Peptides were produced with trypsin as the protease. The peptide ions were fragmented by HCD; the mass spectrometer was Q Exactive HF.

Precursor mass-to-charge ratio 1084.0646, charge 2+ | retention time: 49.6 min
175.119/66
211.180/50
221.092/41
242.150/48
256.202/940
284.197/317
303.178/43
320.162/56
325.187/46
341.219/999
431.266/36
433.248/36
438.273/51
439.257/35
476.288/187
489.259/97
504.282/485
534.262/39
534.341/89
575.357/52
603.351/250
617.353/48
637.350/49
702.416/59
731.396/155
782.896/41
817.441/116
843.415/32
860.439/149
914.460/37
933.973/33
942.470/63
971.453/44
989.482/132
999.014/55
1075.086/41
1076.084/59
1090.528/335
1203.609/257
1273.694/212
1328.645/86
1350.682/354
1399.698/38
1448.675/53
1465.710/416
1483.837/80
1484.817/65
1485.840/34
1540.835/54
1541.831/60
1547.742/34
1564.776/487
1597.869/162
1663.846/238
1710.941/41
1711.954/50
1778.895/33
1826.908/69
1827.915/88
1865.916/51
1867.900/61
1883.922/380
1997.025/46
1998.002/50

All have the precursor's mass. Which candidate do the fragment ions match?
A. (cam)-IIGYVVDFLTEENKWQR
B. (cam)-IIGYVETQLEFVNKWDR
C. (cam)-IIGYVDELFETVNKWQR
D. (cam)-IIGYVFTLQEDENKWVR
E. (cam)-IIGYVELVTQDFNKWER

A, peptide (cam)-IIGYVVDFLTEENKWQR. Matched b and y ions by option: 25 for A, 16 for B, 17 for C, 15 for D and 13 for E.

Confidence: highly likely, 85%
Assignments: y1 175.119, y2 303.178, y3 489.259, y4 617.353, y5 731.396, y6 860.439, y7 989.482, y8 1090.528, y9 1203.609, y10 1350.682, y11 1465.710, y12 1564.776, y12(2+) 782.896, y13 1663.846, y14 1826.908, y15 1883.922, y15(2+) 942.470, y16 1997.025, y16(2+) 999.014, b2 284.197, b3 341.219, b4 504.282, b5 603.351, b6 702.416, b7 817.441, y6-17 843.415, y11-17 1448.675, y12-17 1547.742, y15-18 1865.916, a2 256.202, a4 476.288, a5 575.357, int(GY) 221.092, int(GYV) 320.162, int(IGYV) 433.248, y14 iso1 1827.915